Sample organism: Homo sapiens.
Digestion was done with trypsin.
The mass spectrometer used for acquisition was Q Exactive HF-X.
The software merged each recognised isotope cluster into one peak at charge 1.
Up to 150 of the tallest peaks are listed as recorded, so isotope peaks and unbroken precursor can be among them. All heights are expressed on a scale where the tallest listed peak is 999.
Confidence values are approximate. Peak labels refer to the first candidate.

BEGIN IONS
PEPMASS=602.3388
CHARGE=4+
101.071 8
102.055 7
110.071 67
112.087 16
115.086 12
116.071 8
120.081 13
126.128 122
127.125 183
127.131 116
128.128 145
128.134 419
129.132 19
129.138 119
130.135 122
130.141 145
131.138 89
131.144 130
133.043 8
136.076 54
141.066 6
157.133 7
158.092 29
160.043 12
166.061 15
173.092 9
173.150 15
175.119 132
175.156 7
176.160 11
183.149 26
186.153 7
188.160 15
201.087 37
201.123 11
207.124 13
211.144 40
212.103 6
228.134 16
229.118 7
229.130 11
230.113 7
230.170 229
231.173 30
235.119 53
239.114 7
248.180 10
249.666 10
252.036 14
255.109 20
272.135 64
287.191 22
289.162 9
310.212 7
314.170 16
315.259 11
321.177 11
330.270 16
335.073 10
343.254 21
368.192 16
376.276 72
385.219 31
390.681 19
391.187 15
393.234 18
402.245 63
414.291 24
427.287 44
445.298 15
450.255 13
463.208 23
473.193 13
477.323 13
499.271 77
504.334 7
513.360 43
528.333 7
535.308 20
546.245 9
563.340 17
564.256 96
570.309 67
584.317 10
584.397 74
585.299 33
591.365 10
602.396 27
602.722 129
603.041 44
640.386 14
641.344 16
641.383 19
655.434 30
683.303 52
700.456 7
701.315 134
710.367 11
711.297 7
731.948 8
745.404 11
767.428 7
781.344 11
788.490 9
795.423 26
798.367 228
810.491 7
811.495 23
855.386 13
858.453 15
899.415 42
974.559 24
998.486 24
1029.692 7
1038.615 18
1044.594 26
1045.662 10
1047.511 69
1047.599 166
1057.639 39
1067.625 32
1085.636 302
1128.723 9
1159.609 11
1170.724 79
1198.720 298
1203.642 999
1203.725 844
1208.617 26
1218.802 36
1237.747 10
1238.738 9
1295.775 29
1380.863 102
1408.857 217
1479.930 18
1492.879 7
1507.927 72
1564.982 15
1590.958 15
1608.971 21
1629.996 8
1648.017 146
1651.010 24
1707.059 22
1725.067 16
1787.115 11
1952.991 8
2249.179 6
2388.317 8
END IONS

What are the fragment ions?
128.134 = tag reporter, 1085.636 = b7+, 1198.720 = b8+, 230.170 = cleaved tag, 798.367 = y6+, 1408.857 = b10+, 127.125 = tag reporter, 130.141 = tag reporter, 128.128 = tag reporter, 701.315 = y5+, 175.119 = y1+, 131.144 = tag reporter, 130.135 = tag reporter, 126.128 = tag reporter, 129.138 = tag reporter, 127.131 = tag reporter, 1380.863 = a10+, 564.256 = y4+, 131.138 = tag reporter, 1170.724 = a8+, 499.271 = b3+, 1507.927 = b11+, 570.309 = b4+, 110.071 = H immonium, 683.303 = y5-H2O+, 899.415 = y7+, 1057.639 = a7+, 1067.625 = b7-H2O+, 231.173 = cleaved tag M+1, 655.434 = int. SK(+229.16)LP, 1295.775 = b9+, 158.092 = y1-NH3+, 1208.617 = y10+, 998.486 = y8+, 463.208 = y3+, 287.191 = b1+, 1608.971 = b12+, 390.681 = y6-H2O++, 129.132 = tag reporter, 1479.930 = a11+, 641.344 = b5+, 112.087 = R-NH3 immonium, 391.187 = y6-H2O++ M+1, 1590.958 = b12-H2O+, 710.367 = b6-H2O+, 781.344 = y6-NH3+, 546.245 = y4-H2O+, 101.071 = Q immonium, 133.043 = C(cam) immonium, 310.212 = int. PLV, 230.113 = int. AAS, 212.103 = int. AAS-H2O

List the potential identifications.
1) (+229.16)-GPDAASK(+229.16)LPLVTPHTQC(+57.02)R - 99%

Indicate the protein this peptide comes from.
26S proteasome regulatory subunit 4 (PSMC1, P62191), residues 42 to 59.

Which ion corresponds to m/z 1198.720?
At m/z 1198.720 the ion is b8+, which denotes the first 8 residues (GPDAASKL), charge 1+.

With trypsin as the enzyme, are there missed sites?
1 altogether: after K7.

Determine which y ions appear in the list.
y1, y3, y4, y5, y6, y7, y8 and y10.